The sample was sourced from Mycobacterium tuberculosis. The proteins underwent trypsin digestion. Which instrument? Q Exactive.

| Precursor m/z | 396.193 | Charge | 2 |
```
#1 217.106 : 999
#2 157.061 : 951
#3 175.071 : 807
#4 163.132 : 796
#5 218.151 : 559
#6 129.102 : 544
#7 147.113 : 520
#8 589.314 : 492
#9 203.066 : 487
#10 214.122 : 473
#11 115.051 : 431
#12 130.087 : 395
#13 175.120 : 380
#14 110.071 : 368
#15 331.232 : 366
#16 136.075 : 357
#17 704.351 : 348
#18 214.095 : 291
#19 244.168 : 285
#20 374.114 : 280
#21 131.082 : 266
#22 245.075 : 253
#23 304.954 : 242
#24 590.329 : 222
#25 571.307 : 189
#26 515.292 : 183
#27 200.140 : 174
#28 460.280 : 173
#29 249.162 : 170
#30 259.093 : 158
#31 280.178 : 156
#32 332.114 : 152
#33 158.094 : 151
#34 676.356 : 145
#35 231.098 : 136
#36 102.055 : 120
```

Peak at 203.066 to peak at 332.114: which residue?
The residue matching the gap of 129.048 is glutamate (E), residue mass 129.043.

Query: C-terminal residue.
The residue is lysine (K).

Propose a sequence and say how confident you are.
SDEELAK, 99%

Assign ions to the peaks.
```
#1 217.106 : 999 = n/a
#2 157.061 : 951 = n/a
#3 175.071 : 807 = a2
#4 163.132 : 796 = n/a
#5 218.151 : 559 = y2
#6 129.102 : 544 = y1-H2O
#7 147.113 : 520 = y1
#8 589.314 : 492 = y5
#9 203.066 : 487 = b2
#10 214.122 : 473 = n/a
#11 115.051 : 431 = n/a
#12 130.087 : 395 = y1-NH3
#13 175.120 : 380 = n/a
#14 110.071 : 368 = n/a
#15 331.232 : 366 = y3
#16 136.075 : 357 = n/a
#17 704.351 : 348 = y6
#18 214.095 : 291 = n/a
#19 244.168 : 285 = n/a
#20 374.114 : 280 = n/a
#21 131.082 : 266 = n/a
#22 245.075 : 253 = n/a
#23 304.954 : 242 = n/a
#24 590.329 : 222 = n/a
#25 571.307 : 189 = y5-H2O
#26 515.292 : 183 = n/a
#27 200.140 : 174 = y2-H2O
#28 460.280 : 173 = y4
#29 249.162 : 170 = n/a
#30 259.093 : 158 = n/a
#31 280.178 : 156 = n/a
#32 332.114 : 152 = b3
#33 158.094 : 151 = n/a
#34 676.356 : 145 = n/a
#35 231.098 : 136 = n/a
#36 102.055 : 120 = imm(E)
```

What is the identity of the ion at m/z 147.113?
The m/z 147.113 peak is y1, meaning the last residue (K), charge 1+.

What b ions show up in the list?
b2 and b3.

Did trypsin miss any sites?
There are none.

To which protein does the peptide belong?
Putative thiosulfate sulfurtransferase (cysA1, P9WHF9), residues 210 to 216.